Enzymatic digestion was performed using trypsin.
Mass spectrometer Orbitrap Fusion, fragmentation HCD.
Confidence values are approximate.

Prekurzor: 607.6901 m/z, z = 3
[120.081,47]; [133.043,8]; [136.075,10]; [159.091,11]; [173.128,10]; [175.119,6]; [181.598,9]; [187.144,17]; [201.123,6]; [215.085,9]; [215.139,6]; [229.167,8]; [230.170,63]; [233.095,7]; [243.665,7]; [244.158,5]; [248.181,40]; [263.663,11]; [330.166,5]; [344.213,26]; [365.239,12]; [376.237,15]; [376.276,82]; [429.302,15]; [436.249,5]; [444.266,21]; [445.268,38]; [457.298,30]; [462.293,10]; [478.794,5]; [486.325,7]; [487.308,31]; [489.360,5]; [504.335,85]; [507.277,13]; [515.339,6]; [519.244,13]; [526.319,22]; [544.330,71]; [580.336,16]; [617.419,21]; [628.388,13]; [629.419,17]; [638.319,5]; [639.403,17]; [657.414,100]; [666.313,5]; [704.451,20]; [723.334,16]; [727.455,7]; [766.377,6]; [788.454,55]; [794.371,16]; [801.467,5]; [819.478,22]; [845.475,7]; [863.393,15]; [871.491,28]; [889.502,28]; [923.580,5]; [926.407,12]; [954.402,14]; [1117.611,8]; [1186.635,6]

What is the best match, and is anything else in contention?
(tmt)-NISLMTLDSLQK(tmt)
Conf.: very strong

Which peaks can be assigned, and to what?
376.28 = y(1); 504.34 = y(2); 617.42 = y(3); 704.45 = y(4); 819.48 = y(5); 344.21 = b(1); 457.30 = b(2); 544.33 = b(3); 657.41 = b(4); 788.45 = b(5); 889.50 = b(6); 1117.61 = b(8); 486.33 = y(2)-18; 487.31 = y(2)-17; 244.16 = y(2)-17(2+); 801.47 = y(5)-18; 526.32 = b(3)-18; 639.40 = b(4)-18; 871.49 = b(6)-18; 1186.64 = b(9)-18; 429.30 = a(2); 629.42 = a(4); 173.13 = internal IS-28; 187.14 = internal TL-28; 201.12 = internal IS; 215.09 = internal MT-18; 215.14 = internal TL; 233.10 = internal MT; 330.17 = internal TLD; 230.17 = tag ion